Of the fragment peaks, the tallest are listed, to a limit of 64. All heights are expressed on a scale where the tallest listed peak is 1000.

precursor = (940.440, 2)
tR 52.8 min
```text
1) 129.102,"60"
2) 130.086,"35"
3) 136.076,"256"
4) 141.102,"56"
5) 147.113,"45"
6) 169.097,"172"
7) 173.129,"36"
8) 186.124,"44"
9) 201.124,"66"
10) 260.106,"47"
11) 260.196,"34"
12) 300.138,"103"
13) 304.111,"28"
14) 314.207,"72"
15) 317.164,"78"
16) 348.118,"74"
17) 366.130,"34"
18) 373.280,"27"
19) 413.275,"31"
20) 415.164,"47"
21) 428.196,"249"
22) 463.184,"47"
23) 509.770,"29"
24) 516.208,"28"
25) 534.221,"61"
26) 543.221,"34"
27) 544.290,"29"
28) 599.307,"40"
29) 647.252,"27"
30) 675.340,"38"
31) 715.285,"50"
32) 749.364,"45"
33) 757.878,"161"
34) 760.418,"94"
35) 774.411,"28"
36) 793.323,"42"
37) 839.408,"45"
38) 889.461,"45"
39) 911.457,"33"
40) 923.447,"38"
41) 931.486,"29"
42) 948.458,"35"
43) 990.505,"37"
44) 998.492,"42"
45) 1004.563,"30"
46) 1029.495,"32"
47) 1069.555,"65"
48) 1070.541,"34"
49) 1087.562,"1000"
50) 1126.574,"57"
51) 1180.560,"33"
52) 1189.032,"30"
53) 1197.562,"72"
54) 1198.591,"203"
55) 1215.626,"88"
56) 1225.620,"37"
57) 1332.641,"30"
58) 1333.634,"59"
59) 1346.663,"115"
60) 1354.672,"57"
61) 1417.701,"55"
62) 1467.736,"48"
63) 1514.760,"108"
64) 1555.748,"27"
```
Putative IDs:
1. DSYPAMQPTEGNTDLLK 99%
PTMs: none
Elemental formula: C80H126N20O30S
Theoretical neutral mass: 1878.8669 Da
Explained intensity: 74%
Assigned peaks: 129.102 y_1-18, 130.086 y_1-17, 136.076 Y immonium, 141.102 int PA-28, 147.113 y_1, 169.097 int PA, 260.106 int MQ, 260.196 y_2, 300.138 int PAM, 348.118 b_3-18, 366.130 b_3, 373.280 y_3, 428.196 int PAMQ, 463.184 b_4, 516.208 b_5-18, 534.221 b_5, 544.290 y_10^2, 599.307 y_11-18^2, 647.252 b_6-18, 749.364 y_14-17^2, 757.878 y_14^2, 760.418 y_7, 793.323 b_7, 839.408 y_15^2, 889.461 y_8, 990.505 y_9, 1069.555 y_10-18, 1070.541 y_10-17, 1087.562 y_10, 1198.591 y_11-17, 1215.626 y_11, 1346.663 y_12, 1417.701 y_13, 1514.760 y_14

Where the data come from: The sample was sourced from Maribacter sp. MAR_2009_72. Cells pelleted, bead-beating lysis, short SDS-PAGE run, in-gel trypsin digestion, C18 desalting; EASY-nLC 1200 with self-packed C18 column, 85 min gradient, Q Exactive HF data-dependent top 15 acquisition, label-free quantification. Sample details: strain: MAR_2009_72 (DSM 29384); material: cells; medium: HaHa_100V with 0.3 g/L casamino acids; treatment: galactose; dose: 2 g/L; time: harvest at OD600 0.25. The digest was prepared with trypsin. Tandem mass spectra were obtained on Q Exactive HF by means of HCD fragmentation.